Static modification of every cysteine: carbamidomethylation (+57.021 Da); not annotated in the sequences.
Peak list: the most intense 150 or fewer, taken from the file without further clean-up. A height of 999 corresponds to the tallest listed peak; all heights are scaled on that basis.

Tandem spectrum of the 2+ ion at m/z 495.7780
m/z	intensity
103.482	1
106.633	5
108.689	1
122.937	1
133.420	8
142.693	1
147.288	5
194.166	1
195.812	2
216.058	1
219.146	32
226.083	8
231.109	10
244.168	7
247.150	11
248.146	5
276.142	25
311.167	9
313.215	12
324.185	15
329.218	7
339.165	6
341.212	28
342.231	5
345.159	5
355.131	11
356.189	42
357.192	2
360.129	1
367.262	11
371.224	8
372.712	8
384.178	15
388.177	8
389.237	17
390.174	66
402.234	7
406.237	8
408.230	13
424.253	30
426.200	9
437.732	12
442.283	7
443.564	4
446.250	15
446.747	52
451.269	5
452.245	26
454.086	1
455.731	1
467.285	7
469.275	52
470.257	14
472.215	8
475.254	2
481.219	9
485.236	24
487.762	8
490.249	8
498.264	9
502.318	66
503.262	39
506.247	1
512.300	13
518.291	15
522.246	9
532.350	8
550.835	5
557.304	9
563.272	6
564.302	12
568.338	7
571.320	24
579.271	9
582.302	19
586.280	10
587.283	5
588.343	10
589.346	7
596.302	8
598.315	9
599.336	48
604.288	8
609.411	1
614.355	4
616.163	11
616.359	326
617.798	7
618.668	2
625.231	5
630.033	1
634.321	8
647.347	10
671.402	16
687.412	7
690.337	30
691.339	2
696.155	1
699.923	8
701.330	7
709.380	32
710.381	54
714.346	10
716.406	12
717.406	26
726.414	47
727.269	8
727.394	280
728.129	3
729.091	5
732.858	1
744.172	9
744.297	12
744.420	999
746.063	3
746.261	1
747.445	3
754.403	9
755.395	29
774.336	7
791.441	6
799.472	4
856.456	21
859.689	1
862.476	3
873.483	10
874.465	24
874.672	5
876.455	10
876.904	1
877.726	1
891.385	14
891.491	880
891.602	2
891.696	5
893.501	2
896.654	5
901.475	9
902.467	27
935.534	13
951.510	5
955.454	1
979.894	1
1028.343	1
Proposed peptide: VFQNLLEK
Confidence: very high
Lower-ranked matches: none close
PTMs: none
Molecular formula: C46H75N11O13
Monoisotopic mass: 989.5546 Da
Protein's organism: Periconia digitata
Neutral mass: 989.541 Da
Stretches of unproven order: L6-K8
Identified fragments: a2 at 219.146; internal-QNL at 356.189; internal-QNL M+1 at 357.192; y3-H2O at 371.224; y6^2+ at 372.712; y3 at 389.237; internal-FQN at 390.174; y7-NH3^2+ at 437.732; y7^2+ at 446.250; internal-QNLL at 469.275; internal-NLLE at 470.257; b4-NH3 at 472.215; y4 at 502.318; y5-NH3 at 599.336; y5 at 616.359; y6-H2O at 726.414; y6-NH3 at 727.394; y6 at 744.420; y7-H2O at 873.483; y7-NH3 at 874.465; y7 at 891.491

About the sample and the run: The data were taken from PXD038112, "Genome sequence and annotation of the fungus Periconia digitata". The origin of the sample is Periconia digitata. Sample conditions: strain: Y3 (CNCM I-4278); material: mycelium. The sample was digested using trypsin. The instrument used was timsTOF Pro.